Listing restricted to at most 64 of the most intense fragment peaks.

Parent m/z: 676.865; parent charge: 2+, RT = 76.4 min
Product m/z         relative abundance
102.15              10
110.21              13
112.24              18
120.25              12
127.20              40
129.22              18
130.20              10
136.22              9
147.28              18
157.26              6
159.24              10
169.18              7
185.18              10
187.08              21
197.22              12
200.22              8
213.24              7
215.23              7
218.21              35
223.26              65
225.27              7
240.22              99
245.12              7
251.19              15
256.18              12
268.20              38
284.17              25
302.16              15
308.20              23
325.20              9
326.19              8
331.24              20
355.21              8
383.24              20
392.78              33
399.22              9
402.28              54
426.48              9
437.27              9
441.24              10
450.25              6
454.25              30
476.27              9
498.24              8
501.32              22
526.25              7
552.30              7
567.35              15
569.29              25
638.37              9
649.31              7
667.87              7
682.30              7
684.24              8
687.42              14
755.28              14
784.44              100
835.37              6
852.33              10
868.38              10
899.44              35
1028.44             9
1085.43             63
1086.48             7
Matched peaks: y2 +AK (218.21) | y3 +I (331.24) | y4 +A (402.28) | y5 +V (501.32) | y6 +W (687.42) | y7 +P (784.44) | y7^2 (392.78) | y8 +D (899.44) | y8^2 (450.25) | y9 +E (1028.44) | y10 +G (1085.43) | b2 +(+26)-QL (268.20) | b3 +G (325.20) | b4 +E (454.25) | b5 +D (569.29) | b7 +PW (852.33) | y2-H2O (200.22) | b2-NH3 (251.19) | b3-NH3 (308.20) | b4-NH3 (437.27) | b5-NH3 (552.30) | b6-NH3 (649.31) | b7-NH3 (835.37) | a1 (127.20) | a2 (240.22) | a6 (638.37) | precursor-H2O^2 (667.87) | immonium W (159.24) | y10 13C (1086.48)
Best candidate: (+26)-QLGEDPWVAIAK
Chance of being right: 85%
Other contenders: another sequence or form [15%]
Mods: an acetaldehyde adduct on the N-terminus
Intensity explained: 63%
Precursor neutral mass: 1351.715 Da

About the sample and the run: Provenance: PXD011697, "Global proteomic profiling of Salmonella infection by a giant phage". The biological source of the sample is Salmonella phage SPN3US. Experimental condition: material: cells; medium: M9CA medium with glucose. The digest was prepared with trypsin. Mass spectrometer used: Orbitrap Fusion Lumos. Fragment masses are of low resolution, good to about 0.5 m/z.